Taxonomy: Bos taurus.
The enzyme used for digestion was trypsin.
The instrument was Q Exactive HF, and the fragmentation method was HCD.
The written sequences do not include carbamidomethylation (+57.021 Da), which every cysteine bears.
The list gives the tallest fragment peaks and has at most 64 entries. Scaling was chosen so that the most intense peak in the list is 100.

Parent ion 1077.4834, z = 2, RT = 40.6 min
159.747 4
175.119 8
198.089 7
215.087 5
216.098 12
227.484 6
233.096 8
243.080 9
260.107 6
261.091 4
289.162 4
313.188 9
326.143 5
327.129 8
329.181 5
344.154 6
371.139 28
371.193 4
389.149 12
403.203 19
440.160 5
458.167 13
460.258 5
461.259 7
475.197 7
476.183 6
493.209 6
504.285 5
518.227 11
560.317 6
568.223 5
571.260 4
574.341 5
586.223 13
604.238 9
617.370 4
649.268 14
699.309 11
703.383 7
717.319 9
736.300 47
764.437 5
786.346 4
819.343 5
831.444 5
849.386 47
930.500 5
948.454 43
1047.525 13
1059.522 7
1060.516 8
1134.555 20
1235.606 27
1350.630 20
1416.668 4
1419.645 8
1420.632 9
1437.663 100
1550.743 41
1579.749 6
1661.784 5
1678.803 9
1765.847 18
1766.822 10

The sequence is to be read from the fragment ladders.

Precursor m/z 1077.4834, charge 2+, neutral mass 2152.952 Da.

Here is the y series, read from the C-terminus and starting from water plus a proton (19.018):
y1 175.119: +156.101 = R
y2 289.162: +114.043 = N
y3 403.203: +114.041 = N
y4 518.227: +115.024 = D
y5 649.268: +131.041 = M
y6 736.300: +87.032 = S
y7 849.386: +113.086 = L/I
y8 948.454: +99.068 = V
y9 1047.525: +99.071 = V
y10 1134.555: +87.030 = S
y11 1235.606: +101.051 = T
y12 1350.630: +115.024 = D
y13 1437.663: +87.033 = S
y14 1550.743: +113.080 = L/I
y15 1678.803: +128.060 = Q
y16 1765.847: +87.044 = S
Final y -> MH+: 388.11 = a stretch that the mass alone does not identify

The b ladder begins at 1.007 (a proton) and is read from the N-terminus:
b2 261.091: +260.084 = maybe E + M; order not shown
b3 389.149: +128.058 = Q
b4 476.183: +87.034 = S
b5 604.238: +128.055 = Q
b6 717.319: +113.081 = L/I

Together the steps give [260.084]QSQLSDTSVVLSMDNNR, with each open stretch written as its mass. Read L as L or I.

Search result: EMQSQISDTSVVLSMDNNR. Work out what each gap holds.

- EM: calculated 260.083, observed 260.084
Whole peptide: calculated 2152.973 Da, measured 2152.952.

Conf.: 0.90
Peaks accounted for: 175.119 is y1, 198.089 is int. QS-H2O, 216.098 is int. QS, 233.096 is a2, 243.080 is b2-H2O, 260.107 is int. MQ, 261.091 is b2, 289.162 is y2, 326.143 is int. QSQ-H2O, 329.181 is int. SQI, 344.154 is int. QSQ, 371.139 is b3-H2O, 389.149 is b3, 403.203 is y3, 458.167 is b4-H2O, 475.197 is int. MQSQ, 476.183 is b4, 518.227 is y4, 586.223 is b5-H2O, 604.238 is b5, 649.268 is y5, 699.309 is b6-H2O, 717.319 is b6, 736.300 is y6, 786.346 is b7-H2O, 849.386 is y7, 948.454 is y8, 1047.525 is y9, 1134.555 is y10, 1235.606 is y11, 1350.630 is y12, 1419.645 is y13-H2O, 1420.632 is y13-NH3, 1437.663 is y13, 1550.743 is y14, 1661.784 is y15-NH3, 1678.803 is y15, 1765.847 is y16